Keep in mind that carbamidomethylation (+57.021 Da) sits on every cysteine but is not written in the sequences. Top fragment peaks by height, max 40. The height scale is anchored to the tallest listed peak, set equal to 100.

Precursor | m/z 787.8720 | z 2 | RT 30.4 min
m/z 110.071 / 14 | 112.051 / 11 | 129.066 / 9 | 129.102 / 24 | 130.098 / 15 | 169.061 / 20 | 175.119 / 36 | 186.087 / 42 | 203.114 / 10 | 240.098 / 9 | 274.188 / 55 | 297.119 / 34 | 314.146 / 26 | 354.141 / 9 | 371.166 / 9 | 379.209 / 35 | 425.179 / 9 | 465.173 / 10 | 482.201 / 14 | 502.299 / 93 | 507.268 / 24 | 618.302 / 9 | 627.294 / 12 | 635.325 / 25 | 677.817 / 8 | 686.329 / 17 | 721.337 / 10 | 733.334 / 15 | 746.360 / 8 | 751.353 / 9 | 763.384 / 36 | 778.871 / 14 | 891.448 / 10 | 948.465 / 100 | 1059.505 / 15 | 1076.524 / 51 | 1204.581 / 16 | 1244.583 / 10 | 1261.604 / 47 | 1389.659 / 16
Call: GQQGQQGQQQQGFR
Certainty: very high
Chemical formula: C63H99N25O23 | Error: -3.2 ppm | Observed mass: 1573.729 Da | Cleavage: one end was not made by the enzyme
Assigned peaks:
m/z 110.071 / 14 = ? | 112.051 / 11 = ? | 129.066 / 9 = ? | 129.102 / 24 = ? | 130.098 / 15 = ? | 169.061 / 20 = b2-NH3+ | 175.119 / 36 = y1+ | 186.087 / 42 = b2+ | 203.114 / 10 = ? | 240.098 / 9 = ? | 274.188 / 55 = ? | 297.119 / 34 = b3-NH3+ | 314.146 / 26 = b3+ | 354.141 / 9 = b4-NH3+ | 371.166 / 9 = b4+ | 379.209 / 35 = y3+ | 425.179 / 9 = ? | 465.173 / 10 = ? | 482.201 / 14 = b5-NH3+ | 502.299 / 93 = ? | 507.268 / 24 = y4+ | 618.302 / 9 = y5-NH3+ | 627.294 / 12 = ? | 635.325 / 25 = y5+ | 677.817 / 8 = ? | 686.329 / 17 = ? | 721.337 / 10 = ? | 733.334 / 15 = ? | 746.360 / 8 = y6-NH3+ | 751.353 / 9 = ? | 763.384 / 36 = y6+ | 778.871 / 14 = prec-H2O++ | 891.448 / 10 = y7+ | 948.465 / 100 = y8+ | 1059.505 / 15 = y9-NH3+ | 1076.524 / 51 = y9+ | 1204.581 / 16 = y10+ | 1244.583 / 10 = y11-NH3+ | 1261.604 / 47 = y11+ | 1389.659 / 16 = y12+

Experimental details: The proteins were cleaved with trypsin. How were the spectra acquired? On Orbitrap Exploris 480, using HCD.